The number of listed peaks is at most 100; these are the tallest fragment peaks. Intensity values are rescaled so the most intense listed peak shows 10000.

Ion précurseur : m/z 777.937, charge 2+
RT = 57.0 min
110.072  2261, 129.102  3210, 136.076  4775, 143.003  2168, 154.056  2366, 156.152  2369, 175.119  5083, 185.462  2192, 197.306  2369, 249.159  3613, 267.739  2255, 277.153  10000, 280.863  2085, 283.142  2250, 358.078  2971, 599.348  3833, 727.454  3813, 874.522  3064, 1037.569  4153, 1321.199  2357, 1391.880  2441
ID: YLLQYFKPVIDR, probability 99%
Mods: none
Elemental formula: C76H115N17O18
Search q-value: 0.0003
Taxon: Homo sapiens
Stretches of unproven order: Y1-L2, L3-Q4, P8-D11
Fragment ions:
- b(2), 277.153
- y(1), 175.119
- Imm-Y, 136.076
- y(8), 1037.569
- y(5), 599.348
- y(6), 727.454
- a(2), 249.159
- y(7), 874.522

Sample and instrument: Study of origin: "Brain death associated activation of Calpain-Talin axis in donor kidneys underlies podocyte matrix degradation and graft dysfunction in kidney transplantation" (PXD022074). Organism of origin: Homo sapiens. Experimental condition: run type: fraction series; material: kidney cortex biopsy, pooled; fraction: gel slice 07. Digestion protease: trypsin. Analysis was carried out on Q Exactive HF.